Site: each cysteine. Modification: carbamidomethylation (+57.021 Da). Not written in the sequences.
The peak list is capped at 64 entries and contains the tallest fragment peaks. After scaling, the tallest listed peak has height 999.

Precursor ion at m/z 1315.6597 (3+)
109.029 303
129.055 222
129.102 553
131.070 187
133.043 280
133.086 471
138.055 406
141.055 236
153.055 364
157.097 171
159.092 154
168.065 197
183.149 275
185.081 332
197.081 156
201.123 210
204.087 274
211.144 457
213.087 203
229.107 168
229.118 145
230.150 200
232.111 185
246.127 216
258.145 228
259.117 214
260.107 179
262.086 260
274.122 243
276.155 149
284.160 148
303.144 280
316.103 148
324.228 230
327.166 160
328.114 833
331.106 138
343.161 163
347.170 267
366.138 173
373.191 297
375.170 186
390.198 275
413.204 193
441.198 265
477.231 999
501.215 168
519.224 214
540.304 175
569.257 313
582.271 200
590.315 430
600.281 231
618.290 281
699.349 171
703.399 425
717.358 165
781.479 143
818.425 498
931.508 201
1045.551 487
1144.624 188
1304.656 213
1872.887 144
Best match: VGSTCLVSGWGSTKPLISELPDDLQCVNIDLLSNEK, very likely
Matched intensity: 52%
Bond coverage: 14 of 35
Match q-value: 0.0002
Taxon: Rattus norvegicus
Precursor neutral mass: 3943.957 Da
Residues the ladder does not order: V1-G2, S3-L6, S8-L20, P21-Q25, E35-K36
Fragment assignments: a2 (129.102), immonium C(cam) (133.043), b2 (157.097), immonium W (159.092), y2-H2O (258.145), y2 (276.155), int(PLI) (324.228), b4-H2O (327.166), int(PDD) (328.114), int(NID) (343.161), int(CLV) (373.191), int(TCL) (375.170), y3 (390.198), int(LPDD) (441.198), y4 (477.231), int(PLISE) (540.304), int(PDDLQ) (569.257), y5 (590.315), b6-H2O (600.281), b6 (618.290), b7-H2O (699.349), y6 (703.399), b7 (717.358), y7 (818.425), y8 (931.508), y9 (1045.551), y10 (1144.624), y11 (1304.656), y16 (1872.887)

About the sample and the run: Sample organism: Rattus norvegicus. The sample: method: nanoLC-MS/MS, data-dependent acquisition, label-free. Proteins were subjected to digestion with trypsin.